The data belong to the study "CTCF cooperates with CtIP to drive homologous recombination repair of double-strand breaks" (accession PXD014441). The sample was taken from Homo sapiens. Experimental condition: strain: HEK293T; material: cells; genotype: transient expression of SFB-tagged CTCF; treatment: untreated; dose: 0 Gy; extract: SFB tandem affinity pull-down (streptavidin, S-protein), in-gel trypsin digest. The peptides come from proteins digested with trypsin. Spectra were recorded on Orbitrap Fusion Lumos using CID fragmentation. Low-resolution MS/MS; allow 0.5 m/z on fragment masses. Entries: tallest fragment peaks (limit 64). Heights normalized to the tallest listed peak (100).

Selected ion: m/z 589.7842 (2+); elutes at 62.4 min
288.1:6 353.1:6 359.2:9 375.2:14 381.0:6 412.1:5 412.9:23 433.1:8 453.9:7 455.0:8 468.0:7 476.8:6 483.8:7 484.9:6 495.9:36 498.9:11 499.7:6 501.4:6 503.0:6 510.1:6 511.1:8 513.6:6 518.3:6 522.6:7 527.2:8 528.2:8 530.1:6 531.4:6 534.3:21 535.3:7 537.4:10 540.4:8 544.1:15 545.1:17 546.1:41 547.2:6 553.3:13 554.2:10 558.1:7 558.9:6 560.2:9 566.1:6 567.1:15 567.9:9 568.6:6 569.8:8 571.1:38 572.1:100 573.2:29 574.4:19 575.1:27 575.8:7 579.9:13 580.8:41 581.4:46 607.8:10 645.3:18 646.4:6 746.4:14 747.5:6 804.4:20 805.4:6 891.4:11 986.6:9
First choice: (fo)-C(cam)PFTGNVSIR
Chance of being right: 90%
Theoretical neutral mass: 1177.5550 Da; Precursor error: -1.0 ppm; Backbone bonds with an ion: 5 of 9; From protein: Small ribosomal subunit protein uS17 (RPS11, P62280); Position in protein: 60-69; Protein's organism: Homo sapiens; Stretches of unproven order: P2-F3, G5-V7, I9-R10
Ion assignments: 288.1 -> y2 | 375.2 -> y3 | 433.1 -> b3 | 495.9 -> y9²⁺ | 534.3 -> b4 | 535.3 -> b4 13C | 580.8 -> prec-H2O²⁺ | 645.3 -> y6 | 646.4 -> y6 13C | 746.4 -> y7 | 747.5 -> y7 13C | 804.4 -> b7 | 805.4 -> b7 13C | 891.4 -> b8